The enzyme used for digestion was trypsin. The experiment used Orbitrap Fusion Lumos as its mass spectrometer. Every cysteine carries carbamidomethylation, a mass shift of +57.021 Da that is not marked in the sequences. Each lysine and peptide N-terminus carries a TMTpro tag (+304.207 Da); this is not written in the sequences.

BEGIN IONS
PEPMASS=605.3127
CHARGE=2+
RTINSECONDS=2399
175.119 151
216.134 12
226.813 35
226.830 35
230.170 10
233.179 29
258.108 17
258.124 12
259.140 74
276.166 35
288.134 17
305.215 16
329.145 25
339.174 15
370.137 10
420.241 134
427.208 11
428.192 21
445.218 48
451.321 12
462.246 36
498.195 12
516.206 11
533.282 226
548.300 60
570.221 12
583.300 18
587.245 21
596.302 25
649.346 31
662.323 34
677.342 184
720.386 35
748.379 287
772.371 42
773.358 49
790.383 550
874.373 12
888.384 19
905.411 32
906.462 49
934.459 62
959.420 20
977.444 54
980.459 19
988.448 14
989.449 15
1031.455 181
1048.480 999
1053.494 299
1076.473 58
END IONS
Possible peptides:
- DQEAWTR (0.99)
PTMs: only the fixed ones
Theoretical neutral mass: 1208.6110 Da
Mass error: -0.2 ppm
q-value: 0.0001
Neutral mass: 1208.611 Da
Peak identities:
790.383  y6
748.379  b4
533.282  y4
677.342  b3
175.119  y1
420.241  b1
259.140  y2-NH3
934.459  b5
548.300  b2
773.358  y6-NH3
906.462  a5
445.218  y3-NH3
772.371  y6-H2O
462.246  y3
720.386  a4
276.166  y2
662.323  y5
649.346  a3
596.302  precursor-H2O^2+
329.145  internal-QEA
288.134  internal-WT
258.108  internal-QE
305.215  whole tag
258.124  internal-AW